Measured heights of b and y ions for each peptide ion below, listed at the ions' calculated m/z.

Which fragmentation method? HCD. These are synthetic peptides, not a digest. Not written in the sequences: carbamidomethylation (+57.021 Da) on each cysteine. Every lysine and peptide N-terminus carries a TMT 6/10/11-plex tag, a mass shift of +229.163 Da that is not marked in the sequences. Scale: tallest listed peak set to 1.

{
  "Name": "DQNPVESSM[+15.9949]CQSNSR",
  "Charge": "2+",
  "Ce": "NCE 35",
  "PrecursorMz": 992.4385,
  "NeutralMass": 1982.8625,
  "mz": [175.119, 262.151, 345.197, 376.194, 463.226, 473.256, 587.299, 591.284, 684.351, 751.315, 783.420, 912.462, 999.494, 1072.415, 1086.526, 1201.457, 1233.562, 1397.578, 1511.621, 1639.680],
  "y": [0.150, 0.070, 0.680, 0.060, 0.080, 0.440, 1.000, 0.090, 0.160, 0.110, 0.240, 0.350, 0.130, 0.100, 0.090, 0.050, 0.020, 0.070, 0.030, 0.030],
  "annotation": ["y1", "y2", "b1", "y3", "y4", "b2", "b3", "y5", "b4", "y6", "b5", "b6", "b7", "y9", "b8", "y10", "b9", "y12", "y13", "y14"]
}

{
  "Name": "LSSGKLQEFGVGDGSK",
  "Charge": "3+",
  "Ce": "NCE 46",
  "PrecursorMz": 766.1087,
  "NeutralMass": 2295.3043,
  "mz": [343.254, 376.276, 430.286, 463.308, 466.302, 517.318, 520.329, 522.845, 574.340, 586.874, 635.356, 651.395, 692.378, 724.929, 753.440, 791.446, 831.485, 848.468, 931.598, 995.536, 1044.682, 1124.578, 1172.740],
  "y": [0.580, 0.490, 0.310, 0.160, 0.230, 0.170, 1.000, 0.130, 0.220, 0.210, 0.110, 0.250, 0.410, 0.070, 0.060, 0.090, 0.050, 0.220, 0.100, 0.100, 0.040, 0.040, 0.060],
  "annotation": ["b1", "y1", "b2", "y2", "b5(2+)", "b3", "y3", "b6(2+)", "b4", "b7(2+)", "y4", "b8(2+)", "y5", "b9(2+)", "b10(2+)", "y6", "b12(2+)", "y7", "b5", "y8", "b6", "y9", "b7"]
}

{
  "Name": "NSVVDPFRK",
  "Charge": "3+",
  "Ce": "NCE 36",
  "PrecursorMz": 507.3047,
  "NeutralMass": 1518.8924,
  "mz": [266.692, 344.213, 376.276, 388.753, 431.245, 530.314, 588.851, 629.382, 744.409, 776.498],
  "y": [0.010, 0.030, 0.060, 1.000, 0.050, 0.080, 0.010, 0.040, 0.430, 0.010],
  "annotation": ["y2(2+)", "b1", "y1", "y4(2+)", "b2", "b3", "y8(2+)", "b4", "b5", "y4"]
}

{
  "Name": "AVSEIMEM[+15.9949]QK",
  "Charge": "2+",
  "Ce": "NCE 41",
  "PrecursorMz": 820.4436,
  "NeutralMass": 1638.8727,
  "mz": [301.207, 376.276, 400.276, 487.308, 504.334, 616.350, 651.370, 729.434, 780.412, 860.475, 989.518],
  "y": [0.920, 0.360, 0.470, 0.420, 0.210, 1.000, 0.010, 0.510, 0.010, 0.260, 0.210],
  "annotation": ["b1", "y1", "b2", "b3", "y2", "b4", "y3", "b5", "y4", "b6", "b7"]
}

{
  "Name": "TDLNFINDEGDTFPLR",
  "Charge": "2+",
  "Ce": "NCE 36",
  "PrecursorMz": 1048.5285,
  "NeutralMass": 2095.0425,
  "mz": [175.119, 288.203, 331.218, 385.256, 446.245, 532.324, 559.329, 633.372, 673.372, 748.399, 805.420, 820.440, 933.524, 934.463, 1047.567, 1049.490, 1162.594, 1276.617, 1291.637, 1423.685, 1463.685, 1537.728, 1650.812],
  "y": [0.400, 0.020, 0.180, 0.270, 0.970, 0.130, 0.220, 1.000, 0.490, 0.030, 0.200, 0.370, 0.190, 0.380, 0.070, 0.100, 0.140, 0.070, 0.030, 0.040, 0.060, 0.030, 0.020],
  "annotation": ["y1", "y2", "b1", "y3", "b2", "y4", "b3", "y5", "b4", "y6", "y7", "b5", "b6", "y8", "b7", "y9", "b8", "y11", "b9", "y12", "b11", "y13", "y14"]
}

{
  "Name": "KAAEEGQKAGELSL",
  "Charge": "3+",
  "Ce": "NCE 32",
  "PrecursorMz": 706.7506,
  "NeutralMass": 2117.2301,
  "mz": [132.102, 219.134, 294.218, 329.736, 332.218, 365.255, 429.776, 494.297, 522.808, 586.837, 589.319, 658.465, 729.502, 765.466, 800.985, 829.496, 858.545, 894.017, 946.577, 950.559, 987.588, 994.075, 1131.657, 1260.700],
  "y": [0.235, 0.823, 0.235, 0.353, 0.118, 0.529, 0.941, 1.000, 0.353, 0.471, 0.059, 0.059, 0.059, 0.471, 0.235, 0.176, 0.118, 0.706, 0.176, 0.235, 0.059, 0.059, 0.176, 0.059],
  "annotation": ["y1", "y2", "b1(2+)", "b2(2+)", "y3", "b3(2+)", "b4(2+)", "b5(2+)", "b6(2+)", "b7(2+)", "y6", "b2", "b3", "b8(2+)", "b9(2+)", "b10(2+)", "b4", "b11(2+)", "y7", "b12(2+)", "b5", "b13(2+)", "y9", "y10"]
}

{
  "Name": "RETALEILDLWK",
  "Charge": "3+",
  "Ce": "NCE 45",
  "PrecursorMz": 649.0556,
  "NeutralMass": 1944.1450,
  "mz": [193.639, 258.161, 308.684, 344.203, 376.276, 386.271, 400.745, 452.279, 465.266, 515.314, 521.808, 562.355, 578.350, 616.362, 635.864, 675.439, 687.399, 790.466, 800.483, 903.550, 929.525, 1016.634, 1042.609, 1155.693, 1270.720],
  "y": [0.030, 0.050, 0.100, 0.180, 0.880, 0.100, 0.280, 0.030, 1.000, 0.030, 0.120, 0.680, 0.040, 0.070, 0.170, 0.280, 0.200, 0.230, 0.210, 0.110, 0.760, 0.020, 0.070, 0.020, 0.130],
  "annotation": ["b1(2+)", "b2(2+)", "b3(2+)", "b4(2+)", "y1", "b1", "b5(2+)", "y5(2+)", "b6(2+)", "b2", "b7(2+)", "y2", "b8(2+)", "b3", "b9(2+)", "y3", "b4", "y4", "b5", "y5", "b6", "y6", "b7", "b8", "b9"]
}

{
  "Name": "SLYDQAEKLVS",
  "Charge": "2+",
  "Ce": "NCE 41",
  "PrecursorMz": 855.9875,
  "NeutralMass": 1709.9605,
  "mz": [317.202, 318.202, 430.286, 593.350, 675.460, 697.390, 697.890, 708.377, 753.932, 803.466, 804.503, 836.435, 875.540, 907.472, 1003.599, 1036.515, 1118.625, 1281.689],
  "y": [0.620, 0.030, 0.390, 0.230, 0.160, 0.350, 0.120, 1.000, 0.100, 0.030, 0.080, 0.360, 0.090, 0.270, 0.090, 0.300, 0.040, 0.020],
  "annotation": ["b1", "y3", "b2", "b3", "y4", "b8(2+)", "y10(2+)", "b4", "b9(2+)", "b10(2+)", "y5", "b5", "y6", "b6", "y7", "b7", "y8", "y9"]
}